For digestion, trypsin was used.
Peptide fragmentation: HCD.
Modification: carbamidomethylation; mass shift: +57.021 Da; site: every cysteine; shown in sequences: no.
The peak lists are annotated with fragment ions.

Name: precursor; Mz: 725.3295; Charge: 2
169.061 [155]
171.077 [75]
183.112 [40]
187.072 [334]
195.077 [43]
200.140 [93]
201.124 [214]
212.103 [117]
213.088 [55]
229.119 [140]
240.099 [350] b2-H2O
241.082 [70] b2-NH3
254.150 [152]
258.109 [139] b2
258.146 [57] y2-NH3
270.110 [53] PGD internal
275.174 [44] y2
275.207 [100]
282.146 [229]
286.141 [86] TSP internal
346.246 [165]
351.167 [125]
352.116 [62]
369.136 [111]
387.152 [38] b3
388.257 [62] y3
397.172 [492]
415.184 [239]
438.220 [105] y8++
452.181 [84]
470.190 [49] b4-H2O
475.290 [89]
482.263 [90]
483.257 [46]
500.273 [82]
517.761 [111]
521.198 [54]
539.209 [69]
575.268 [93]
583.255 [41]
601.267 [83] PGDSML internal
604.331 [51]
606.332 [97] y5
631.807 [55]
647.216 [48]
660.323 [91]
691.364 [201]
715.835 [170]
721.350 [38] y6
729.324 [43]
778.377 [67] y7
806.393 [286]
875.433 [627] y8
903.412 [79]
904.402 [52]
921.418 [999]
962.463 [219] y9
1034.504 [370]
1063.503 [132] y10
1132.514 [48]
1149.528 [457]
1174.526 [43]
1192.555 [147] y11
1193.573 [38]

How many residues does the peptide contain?
It contains 13 residues.

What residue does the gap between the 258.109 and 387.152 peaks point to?
Observed difference: 129.043. Matching residue: glutamate (E). Residue mass: 129.043.

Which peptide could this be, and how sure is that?
EQETSPGDSMLQK
Probability: 99%
Likely co-fragmented peptide: EGLDIDDSEEAKK, charge 2, m/z 724.84; its peaks: 187.072 (b2); 275.207 (y2); 346.246 (y3); 415.184 (b4); 475.290 (y4); 604.331 (y5); 691.364 (y6); 806.393 (y7); 921.418 (y8); 1034.504 (y9); 1149.528 (y10)